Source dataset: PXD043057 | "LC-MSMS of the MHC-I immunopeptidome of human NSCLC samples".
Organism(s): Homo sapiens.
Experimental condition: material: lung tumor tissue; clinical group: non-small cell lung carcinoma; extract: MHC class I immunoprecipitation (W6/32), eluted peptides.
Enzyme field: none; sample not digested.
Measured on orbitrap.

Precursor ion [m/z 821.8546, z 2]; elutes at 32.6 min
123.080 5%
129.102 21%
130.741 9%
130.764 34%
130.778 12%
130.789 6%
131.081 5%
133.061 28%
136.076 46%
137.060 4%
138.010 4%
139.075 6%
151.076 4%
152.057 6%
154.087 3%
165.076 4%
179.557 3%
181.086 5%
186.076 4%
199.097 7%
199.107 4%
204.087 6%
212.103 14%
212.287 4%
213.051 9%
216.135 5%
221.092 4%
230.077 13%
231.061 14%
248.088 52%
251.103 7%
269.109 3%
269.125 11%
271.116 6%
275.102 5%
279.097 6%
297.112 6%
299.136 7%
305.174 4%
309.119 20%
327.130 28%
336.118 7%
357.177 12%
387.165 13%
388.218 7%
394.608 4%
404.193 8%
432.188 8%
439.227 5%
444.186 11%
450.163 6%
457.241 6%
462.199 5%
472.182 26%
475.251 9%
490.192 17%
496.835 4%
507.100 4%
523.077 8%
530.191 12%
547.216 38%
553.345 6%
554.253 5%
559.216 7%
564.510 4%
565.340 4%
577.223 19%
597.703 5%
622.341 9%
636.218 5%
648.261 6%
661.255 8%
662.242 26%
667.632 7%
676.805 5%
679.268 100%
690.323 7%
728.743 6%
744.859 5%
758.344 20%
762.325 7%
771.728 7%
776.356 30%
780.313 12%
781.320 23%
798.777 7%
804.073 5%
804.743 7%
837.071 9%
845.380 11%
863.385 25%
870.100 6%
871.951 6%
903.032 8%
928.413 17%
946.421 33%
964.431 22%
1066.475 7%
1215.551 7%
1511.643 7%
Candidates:
1. [Gln->pyro-Glu]-QGGTYSKASTPNGYDN, 0.99
PTMs: cyclisation to pyroglutamate on the N-terminus
Formula: C69H99N19O28
Calculated monoisotopic mass: 1641.6907 Da
Share of listed intensity explained: 61%
Bond coverage: 8 of 15
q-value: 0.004
From protein: Fibrinogen gamma chain (FGG, P02679)
Organism: Homo sapiens
Observed mass: 1641.695 Da
Residues whose order the peaks leave open: Q1-T4, K7-A8, P11-Y14
Labelled peaks:
ion	m/z
y1	133.06
y2	248.09
y6	679.27
y7	780.31
y10	1066.48
b4	327.13
b5	490.19
b6	577.22
b8	776.36
b9	863.39
b10	964.43
y2-H2O	230.08
y2-NH3	231.06
y4-H2O	450.16
y6-H2O	661.26
y6-NH3	662.24
b4-H2O	309.12
b5-H2O	472.18
b6-H2O	559.22
b8-H2O	758.34
b9-H2O	845.38
b10-H2O	946.42
a4	299.14
a5	462.20
int(TP)	199.11
int(PN)	212.10
int(SK)	216.14
int(GY)	221.09
int(YS)	251.10
int(PNG)	269.13
int(YD)	279.10
int(GYD)	336.12
int(ASTP)	357.18
int(KAST)	388.22
int(PNGY)	432.19
int(PNGYD)	547.22
immonium Y	136.08